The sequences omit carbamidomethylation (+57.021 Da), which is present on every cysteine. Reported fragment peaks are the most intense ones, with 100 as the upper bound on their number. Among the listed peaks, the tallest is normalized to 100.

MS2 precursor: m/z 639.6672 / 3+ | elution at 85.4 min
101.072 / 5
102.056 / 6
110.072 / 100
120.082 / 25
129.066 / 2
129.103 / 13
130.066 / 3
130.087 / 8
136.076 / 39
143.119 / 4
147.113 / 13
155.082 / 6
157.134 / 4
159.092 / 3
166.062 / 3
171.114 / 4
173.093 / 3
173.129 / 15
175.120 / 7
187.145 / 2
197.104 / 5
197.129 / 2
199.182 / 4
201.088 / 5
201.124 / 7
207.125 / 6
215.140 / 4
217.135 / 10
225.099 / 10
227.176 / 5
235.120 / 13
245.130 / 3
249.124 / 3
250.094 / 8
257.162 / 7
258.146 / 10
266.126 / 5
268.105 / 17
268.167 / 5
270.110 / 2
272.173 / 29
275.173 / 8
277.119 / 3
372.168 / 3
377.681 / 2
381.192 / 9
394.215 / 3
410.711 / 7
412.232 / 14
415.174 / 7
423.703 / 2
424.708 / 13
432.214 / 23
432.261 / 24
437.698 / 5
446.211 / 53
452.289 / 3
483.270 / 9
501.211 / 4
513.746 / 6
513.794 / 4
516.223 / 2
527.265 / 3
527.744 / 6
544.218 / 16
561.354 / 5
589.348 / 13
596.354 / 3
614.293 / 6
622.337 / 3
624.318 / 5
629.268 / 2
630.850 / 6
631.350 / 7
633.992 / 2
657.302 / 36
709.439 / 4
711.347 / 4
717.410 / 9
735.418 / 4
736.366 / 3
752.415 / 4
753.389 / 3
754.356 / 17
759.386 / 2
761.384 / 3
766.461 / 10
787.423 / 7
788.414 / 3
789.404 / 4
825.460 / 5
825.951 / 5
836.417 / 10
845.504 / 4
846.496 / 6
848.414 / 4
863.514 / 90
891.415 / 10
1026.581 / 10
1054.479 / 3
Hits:
1) [+43.0058]-SHFELPHYPGLLAHQK (secure)
Mods: carbamylation on the N-terminus
Elemental formula: C89H129N25O23
Order taken from the database: S1-H2
Assigned peaks: [(101.072, "immonium Q"), (102.056, "immonium E"), (110.072, "immonium H"), (120.082, "immonium F"), (129.103, "y1-H2O"), (130.087, "y1-NH3"), (136.076, "immonium Y"), (143.119, "int(GL-CO)"), (147.113, "y1"), (155.082, "int(PG)"), (171.114, "int(GL)"), (199.182, "int(LL-CO)"), (207.125, "int(PH-CO)"), (227.176, "int(LL)"), (235.120, "int(PH)"), (249.124, "int(FE-CO)"), (250.094, "b2-H2O"), (257.162, "y2-H2O"), (258.146, "y2-NH3"), (266.126, "int(HQ)"), (268.105, "b2"), (268.167, "int(PGL)"), (275.173, "y2"), (277.119, "int(FE)"), (377.681, "b6++"), (412.232, "y3"), (415.174, "b3"), (432.261, "y8++"), (446.211, "b7++"), (452.289, "int(PGLLA)"), (483.270, "y4"), (513.794, "y9++"), (516.223, "a4"), (527.265, "int(HFEL)"), (527.744, "b8++"), (544.218, "b4"), (589.348, "int(PGLLAH)"), (596.354, "y5"), (622.337, "y11-NH3++"), (630.850, "y11++"), (631.350, "y11++ 13C"), (633.992, "precursor-NH3+++"), (657.302, "b5"), (709.439, "y6"), (753.389, "b13++"), (754.356, "b6"), (766.461, "y7"), (863.514, "y8"), (891.415, "b7"), (1026.581, "y9"), (1054.479, "b8")]

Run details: The sample comes from Homo sapiens. Sample conditions: material: saliva; clinical group: healthy; fraction: 7. Proteins were subjected to digestion with trypsin. Fragmentation was carried out by HCD.